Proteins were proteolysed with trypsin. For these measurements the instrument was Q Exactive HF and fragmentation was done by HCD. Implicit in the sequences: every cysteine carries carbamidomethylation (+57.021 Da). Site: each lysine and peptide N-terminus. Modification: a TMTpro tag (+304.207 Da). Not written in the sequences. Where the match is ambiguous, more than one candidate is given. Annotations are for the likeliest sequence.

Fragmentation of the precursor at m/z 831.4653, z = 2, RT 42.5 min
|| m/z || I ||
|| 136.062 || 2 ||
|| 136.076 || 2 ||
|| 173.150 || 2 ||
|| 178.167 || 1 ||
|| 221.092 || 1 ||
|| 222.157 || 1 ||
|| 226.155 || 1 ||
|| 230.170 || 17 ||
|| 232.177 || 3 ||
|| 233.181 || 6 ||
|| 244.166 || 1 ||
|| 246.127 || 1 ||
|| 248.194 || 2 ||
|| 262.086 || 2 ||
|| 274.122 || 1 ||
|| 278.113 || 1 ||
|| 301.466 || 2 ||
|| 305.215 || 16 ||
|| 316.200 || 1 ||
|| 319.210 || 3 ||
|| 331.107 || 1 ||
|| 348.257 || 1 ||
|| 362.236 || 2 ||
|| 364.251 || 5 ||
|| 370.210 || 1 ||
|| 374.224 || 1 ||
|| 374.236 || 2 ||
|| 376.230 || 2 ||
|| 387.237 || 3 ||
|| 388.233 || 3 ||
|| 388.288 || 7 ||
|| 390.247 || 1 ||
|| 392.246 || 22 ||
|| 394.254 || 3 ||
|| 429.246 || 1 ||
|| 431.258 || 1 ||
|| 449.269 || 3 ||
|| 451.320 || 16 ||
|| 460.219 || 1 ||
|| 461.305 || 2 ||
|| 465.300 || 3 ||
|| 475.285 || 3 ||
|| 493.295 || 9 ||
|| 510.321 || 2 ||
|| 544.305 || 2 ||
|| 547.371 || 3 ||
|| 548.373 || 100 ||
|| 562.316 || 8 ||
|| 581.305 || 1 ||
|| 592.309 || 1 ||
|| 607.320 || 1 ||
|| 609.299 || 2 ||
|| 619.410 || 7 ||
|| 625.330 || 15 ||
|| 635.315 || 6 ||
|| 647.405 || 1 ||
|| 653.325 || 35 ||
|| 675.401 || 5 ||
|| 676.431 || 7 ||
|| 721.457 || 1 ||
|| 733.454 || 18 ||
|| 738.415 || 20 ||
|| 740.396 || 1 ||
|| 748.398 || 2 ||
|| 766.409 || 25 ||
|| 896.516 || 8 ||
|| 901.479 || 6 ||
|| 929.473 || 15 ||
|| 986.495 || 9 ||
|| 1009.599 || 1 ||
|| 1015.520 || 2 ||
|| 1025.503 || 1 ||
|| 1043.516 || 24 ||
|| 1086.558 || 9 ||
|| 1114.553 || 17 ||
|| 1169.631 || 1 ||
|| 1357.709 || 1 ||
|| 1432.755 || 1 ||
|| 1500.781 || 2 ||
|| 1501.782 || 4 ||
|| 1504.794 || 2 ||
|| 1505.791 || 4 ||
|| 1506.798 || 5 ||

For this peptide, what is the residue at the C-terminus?
The residue is lysine (K).

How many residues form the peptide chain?
The peptide has 10 residues.

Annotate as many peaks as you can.
ion	m/z
y2	548.37
b3	653.33
b4	766.41
b7	1043.52
b1	392.25
a4	738.42
y5	733.45
b8	1114.55
y1	451.32
intact tag	305.22
a3	625.33
b5	929.47
b6	986.50
a8	1086.56
b2	493.30
y6	896.52
y4	676.43
y3	619.41
b3-H2O	635.32
a5	901.48
a1	364.25
b2-H2O	475.29
a2	465.30
a7	1015.52
imm(Y)	136.08
internal TC	262.09
b4-H2O	748.40
y7	1009.60
internal CI	274.12
y8	1169.63
b7-H2O	1025.50
internal YGG	278.11
internal YG	221.09
internal CI-CO	246.13

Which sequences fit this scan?
STCIYGGAPK
How sure: near certain
Not ruled out: none found

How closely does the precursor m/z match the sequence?
The m/z should be 831.4625 in theory, so the error is +3.4 ppm.